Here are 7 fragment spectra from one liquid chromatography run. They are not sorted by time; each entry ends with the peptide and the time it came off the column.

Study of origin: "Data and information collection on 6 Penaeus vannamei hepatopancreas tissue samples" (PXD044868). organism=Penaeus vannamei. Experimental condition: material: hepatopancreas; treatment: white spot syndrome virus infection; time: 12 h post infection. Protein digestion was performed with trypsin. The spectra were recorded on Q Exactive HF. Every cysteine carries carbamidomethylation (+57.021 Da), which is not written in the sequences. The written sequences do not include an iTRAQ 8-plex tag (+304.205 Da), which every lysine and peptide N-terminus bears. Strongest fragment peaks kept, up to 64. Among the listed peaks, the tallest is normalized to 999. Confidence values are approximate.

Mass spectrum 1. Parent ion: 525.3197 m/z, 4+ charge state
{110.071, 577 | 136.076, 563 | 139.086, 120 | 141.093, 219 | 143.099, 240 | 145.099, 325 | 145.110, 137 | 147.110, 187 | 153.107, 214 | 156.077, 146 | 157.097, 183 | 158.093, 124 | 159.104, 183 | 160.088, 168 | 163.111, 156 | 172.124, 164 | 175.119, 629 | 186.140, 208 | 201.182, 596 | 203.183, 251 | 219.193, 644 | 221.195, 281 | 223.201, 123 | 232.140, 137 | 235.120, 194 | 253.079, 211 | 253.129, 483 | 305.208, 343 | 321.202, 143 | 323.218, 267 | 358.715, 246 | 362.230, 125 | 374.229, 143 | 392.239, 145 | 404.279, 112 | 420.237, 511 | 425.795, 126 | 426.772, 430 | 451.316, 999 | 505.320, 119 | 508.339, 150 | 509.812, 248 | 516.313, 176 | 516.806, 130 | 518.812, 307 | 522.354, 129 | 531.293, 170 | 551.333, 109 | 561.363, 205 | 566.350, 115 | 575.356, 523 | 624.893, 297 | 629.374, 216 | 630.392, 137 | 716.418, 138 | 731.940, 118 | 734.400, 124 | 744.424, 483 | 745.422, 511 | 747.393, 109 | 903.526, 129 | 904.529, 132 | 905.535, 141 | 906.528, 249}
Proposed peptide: DKPSLVVDNAK, almost certain
Explained peaks: 392.239 -> a1, 420.237 -> b1, 426.772 -> b2(2+), 451.316 -> y1, 505.320 -> y2-NH3, 509.812 -> b4-H2O(2+), 518.812 -> b4(2+), 522.354 -> y2, 566.350 -> b5-H2O(2+), 575.356 -> b5(2+), 624.893 -> b6(2+), 731.940 -> b8(2+), 734.400 -> y4-NH3
Eluted at 29.3 min

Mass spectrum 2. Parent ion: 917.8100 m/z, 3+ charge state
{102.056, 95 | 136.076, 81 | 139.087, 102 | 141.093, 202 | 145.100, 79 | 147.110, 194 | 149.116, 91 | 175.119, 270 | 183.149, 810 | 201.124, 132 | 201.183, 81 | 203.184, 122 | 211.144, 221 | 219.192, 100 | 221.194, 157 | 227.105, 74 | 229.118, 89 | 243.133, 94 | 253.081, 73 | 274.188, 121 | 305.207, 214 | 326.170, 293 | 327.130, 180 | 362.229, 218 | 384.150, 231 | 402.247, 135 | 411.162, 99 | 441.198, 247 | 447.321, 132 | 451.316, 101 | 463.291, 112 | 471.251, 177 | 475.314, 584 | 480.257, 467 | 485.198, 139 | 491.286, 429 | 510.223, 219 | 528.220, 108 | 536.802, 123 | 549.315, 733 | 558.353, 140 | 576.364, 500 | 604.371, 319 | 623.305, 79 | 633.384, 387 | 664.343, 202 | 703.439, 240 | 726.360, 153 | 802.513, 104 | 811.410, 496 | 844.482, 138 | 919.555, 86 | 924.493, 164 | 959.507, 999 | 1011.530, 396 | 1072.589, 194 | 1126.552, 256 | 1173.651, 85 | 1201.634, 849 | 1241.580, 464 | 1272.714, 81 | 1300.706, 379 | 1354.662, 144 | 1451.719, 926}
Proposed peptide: GLTGPNDLEVPIDDSIFDFQVR, almost certain
Explained peaks: 102.056 -> imm E, 175.119 -> y1, 183.149 -> internal PI-CO, 201.124 -> internal SI, 211.144 -> internal PI, 229.118 -> internal DL, 243.133 -> internal LE, 274.188 -> y2, 326.170 -> internal EVP, 327.130 -> internal PND, 362.229 -> b1, 384.150 -> internal GPND, 402.247 -> y3, 441.198 -> internal PIDD, 447.321 -> a2, 475.314 -> b2, 549.315 -> y4, 558.353 -> b3-H2O, 576.364 -> b3, 633.384 -> b4, 664.343 -> y5, 726.360 -> y12(2+), 811.410 -> y6, 844.482 -> b6, 924.493 -> y7, 959.507 -> b7, 1011.530 -> y8, 1072.589 -> b8, 1126.552 -> y9, 1201.634 -> b9, 1241.580 -> y10, 1272.714 -> a10, 1300.706 -> b10, 1354.662 -> y11, 1451.719 -> y12
Eluted at 55.8 min

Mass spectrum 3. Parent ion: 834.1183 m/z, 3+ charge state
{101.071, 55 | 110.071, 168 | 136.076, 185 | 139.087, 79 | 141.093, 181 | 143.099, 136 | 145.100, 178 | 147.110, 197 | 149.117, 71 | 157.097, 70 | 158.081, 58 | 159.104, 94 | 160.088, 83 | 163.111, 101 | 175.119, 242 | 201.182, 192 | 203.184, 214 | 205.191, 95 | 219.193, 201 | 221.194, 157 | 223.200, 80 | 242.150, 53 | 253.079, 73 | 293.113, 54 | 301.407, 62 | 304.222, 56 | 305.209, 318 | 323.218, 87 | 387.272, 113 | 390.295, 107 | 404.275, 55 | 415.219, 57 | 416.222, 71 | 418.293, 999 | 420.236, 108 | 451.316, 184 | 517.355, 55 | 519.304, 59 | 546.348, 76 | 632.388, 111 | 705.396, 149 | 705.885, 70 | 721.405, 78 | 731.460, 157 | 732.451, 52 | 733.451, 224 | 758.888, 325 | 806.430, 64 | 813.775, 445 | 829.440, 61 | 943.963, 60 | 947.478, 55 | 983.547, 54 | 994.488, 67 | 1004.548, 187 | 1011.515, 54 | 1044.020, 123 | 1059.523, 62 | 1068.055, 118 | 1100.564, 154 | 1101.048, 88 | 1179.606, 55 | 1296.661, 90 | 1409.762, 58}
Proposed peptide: DVLVSGEYEIQETPGQK, almost certain
Explained peaks: 101.071 -> imm Q, 136.076 -> imm Y, 305.209 -> tag ion, 420.236 -> b1, 451.316 -> y1, 519.304 -> b2, 632.388 -> b3, 731.460 -> b4, 733.451 -> y4, 1004.548 -> b7, 1296.661 -> b9, 1409.762 -> b10
Eluted at 40.4 min

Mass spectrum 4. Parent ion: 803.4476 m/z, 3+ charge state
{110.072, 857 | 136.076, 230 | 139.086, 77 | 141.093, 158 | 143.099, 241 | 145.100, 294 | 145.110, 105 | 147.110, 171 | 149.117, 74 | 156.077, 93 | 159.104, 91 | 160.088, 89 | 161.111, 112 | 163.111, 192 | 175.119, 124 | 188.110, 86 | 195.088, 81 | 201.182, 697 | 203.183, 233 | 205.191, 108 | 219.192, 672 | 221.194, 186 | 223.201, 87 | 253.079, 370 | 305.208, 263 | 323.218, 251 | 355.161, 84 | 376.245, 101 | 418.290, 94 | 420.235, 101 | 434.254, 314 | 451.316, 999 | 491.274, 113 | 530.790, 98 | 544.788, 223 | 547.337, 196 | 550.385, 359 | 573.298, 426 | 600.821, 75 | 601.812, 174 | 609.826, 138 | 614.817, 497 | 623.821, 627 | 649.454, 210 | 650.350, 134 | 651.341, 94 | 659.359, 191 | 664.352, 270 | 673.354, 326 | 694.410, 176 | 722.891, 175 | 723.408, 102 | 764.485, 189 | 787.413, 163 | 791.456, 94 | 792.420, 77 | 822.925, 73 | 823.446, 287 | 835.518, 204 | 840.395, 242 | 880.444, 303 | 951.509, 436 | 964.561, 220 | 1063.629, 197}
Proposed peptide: ELFEQHGTVVEADVVK, almost certain
Explained peaks: 110.072 -> imm H, 195.088 -> internal HG, 434.254 -> b1, 451.316 -> y1, 544.788 -> b6(2+), 547.337 -> b2, 550.385 -> y2, 573.298 -> b7(2+), 614.817 -> b8-H2O(2+), 623.821 -> b8(2+), 649.454 -> y3, 664.352 -> b9-H2O(2+), 673.354 -> b9(2+), 694.410 -> b3, 722.891 -> b10(2+), 764.485 -> y4, 787.413 -> b11(2+), 822.925 -> b12(2+), 823.446 -> b4, 835.518 -> y5, 880.444 -> b13(2+), 951.509 -> b5, 964.561 -> y6, 1063.629 -> y7
Eluted at 39.6 min

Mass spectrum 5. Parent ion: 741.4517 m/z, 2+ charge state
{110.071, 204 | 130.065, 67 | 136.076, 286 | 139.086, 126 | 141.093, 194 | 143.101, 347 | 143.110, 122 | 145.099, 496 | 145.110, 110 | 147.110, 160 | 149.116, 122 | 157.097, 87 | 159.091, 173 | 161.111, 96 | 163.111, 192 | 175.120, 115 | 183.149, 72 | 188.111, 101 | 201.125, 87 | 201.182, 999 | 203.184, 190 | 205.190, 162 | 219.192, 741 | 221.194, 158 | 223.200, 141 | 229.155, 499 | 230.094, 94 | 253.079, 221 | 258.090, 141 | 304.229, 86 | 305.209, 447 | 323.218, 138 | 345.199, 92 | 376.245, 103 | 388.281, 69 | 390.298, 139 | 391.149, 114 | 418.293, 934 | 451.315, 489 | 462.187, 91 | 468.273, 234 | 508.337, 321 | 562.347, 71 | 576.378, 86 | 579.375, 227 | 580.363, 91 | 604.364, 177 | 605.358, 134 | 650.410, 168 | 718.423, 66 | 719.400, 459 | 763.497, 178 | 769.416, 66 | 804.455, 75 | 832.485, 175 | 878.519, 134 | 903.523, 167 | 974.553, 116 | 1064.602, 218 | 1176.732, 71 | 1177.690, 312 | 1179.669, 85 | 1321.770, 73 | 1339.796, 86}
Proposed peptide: LWDLAAGK, almost certain
Explained peaks: 159.091 -> imm W, 305.209 -> tag ion, 390.298 -> a1, 418.293 -> b1, 451.315 -> y1, 508.337 -> y2, 562.347 -> y3-NH3, 576.378 -> a2, 579.375 -> y3, 650.410 -> y4, 719.400 -> b3, 763.497 -> y5, 832.485 -> b4, 878.519 -> y6, 903.523 -> b5, 974.553 -> b6, 1064.602 -> y7
Eluted at 50.0 min

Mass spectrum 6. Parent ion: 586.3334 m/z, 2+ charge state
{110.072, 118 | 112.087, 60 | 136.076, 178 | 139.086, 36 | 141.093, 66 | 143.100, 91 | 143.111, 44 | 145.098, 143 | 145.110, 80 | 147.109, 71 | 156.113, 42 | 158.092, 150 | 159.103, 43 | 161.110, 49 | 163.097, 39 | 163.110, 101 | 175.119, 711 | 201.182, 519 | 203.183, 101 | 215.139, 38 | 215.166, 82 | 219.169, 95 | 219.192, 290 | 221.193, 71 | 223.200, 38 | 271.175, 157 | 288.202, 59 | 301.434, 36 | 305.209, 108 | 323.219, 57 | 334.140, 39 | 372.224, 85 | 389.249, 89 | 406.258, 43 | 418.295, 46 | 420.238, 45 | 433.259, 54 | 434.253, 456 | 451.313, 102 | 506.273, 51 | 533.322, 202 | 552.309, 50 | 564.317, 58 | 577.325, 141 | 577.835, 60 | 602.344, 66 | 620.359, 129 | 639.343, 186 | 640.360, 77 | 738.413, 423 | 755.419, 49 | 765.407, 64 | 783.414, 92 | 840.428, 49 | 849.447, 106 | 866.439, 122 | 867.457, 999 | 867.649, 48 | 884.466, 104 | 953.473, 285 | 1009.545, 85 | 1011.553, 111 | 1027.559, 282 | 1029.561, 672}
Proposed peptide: EVSYTLR, almost certain
Explained peaks: 112.087 -> imm R-NH3, 136.076 -> imm Y, 158.092 -> y1-NH3, 175.119 -> y1, 271.175 -> y2-NH3, 288.202 -> y2, 305.209 -> tag ion, 372.224 -> y3-NH3, 389.249 -> y3, 406.258 -> a1, 434.253 -> b1, 533.322 -> b2, 552.309 -> y4, 577.325 -> precursor-H2O(2+), 602.344 -> b3-H2O, 620.359 -> b3, 639.343 -> y5, 738.413 -> y6, 755.419 -> a4, 765.407 -> b4-H2O, 783.414 -> b4, 884.466 -> b5
Eluted at 28.9 min

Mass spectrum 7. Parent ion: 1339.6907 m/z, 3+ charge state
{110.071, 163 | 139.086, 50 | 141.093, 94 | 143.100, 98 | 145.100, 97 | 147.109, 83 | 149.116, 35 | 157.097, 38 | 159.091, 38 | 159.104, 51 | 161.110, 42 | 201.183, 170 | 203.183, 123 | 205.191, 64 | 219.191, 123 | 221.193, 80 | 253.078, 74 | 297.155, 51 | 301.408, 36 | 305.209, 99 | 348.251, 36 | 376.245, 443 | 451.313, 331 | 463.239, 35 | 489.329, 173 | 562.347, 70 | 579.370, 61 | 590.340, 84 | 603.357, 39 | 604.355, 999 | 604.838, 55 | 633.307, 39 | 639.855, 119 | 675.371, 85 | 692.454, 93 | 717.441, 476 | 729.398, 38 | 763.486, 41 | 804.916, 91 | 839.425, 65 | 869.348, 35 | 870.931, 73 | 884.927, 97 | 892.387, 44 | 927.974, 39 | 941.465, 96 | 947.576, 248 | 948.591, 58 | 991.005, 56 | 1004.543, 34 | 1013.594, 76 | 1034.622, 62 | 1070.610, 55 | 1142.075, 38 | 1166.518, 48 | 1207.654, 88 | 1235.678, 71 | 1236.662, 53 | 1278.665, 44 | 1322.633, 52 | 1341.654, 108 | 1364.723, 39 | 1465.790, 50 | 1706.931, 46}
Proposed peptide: AIDIPAQGHAASGDCIVSGWGALTEGGSSPSALQK, almost certain
Explained peaks: 110.071 -> imm H, 159.091 -> imm W, 297.155 -> internal PAQ, 305.209 -> tag ion, 348.251 -> a1, 376.245 -> b1, 451.313 -> y1, 489.329 -> b2, 562.347 -> y2-NH3, 579.370 -> y2, 604.355 -> b3, 639.855 -> b10(2+), 675.371 -> b11(2+), 692.454 -> y3, 717.441 -> b4, 763.486 -> y4, 804.916 -> b14(2+), 884.927 -> b15(2+), 941.465 -> b16(2+), 947.576 -> y6, 991.005 -> b17(2+), 1013.594 -> b7, 1034.622 -> y7, 1070.610 -> b8, 1207.654 -> b9, 1235.678 -> y10, 1364.723 -> y11, 1465.790 -> y12, 1706.931 -> y15
Eluted at 48.2 min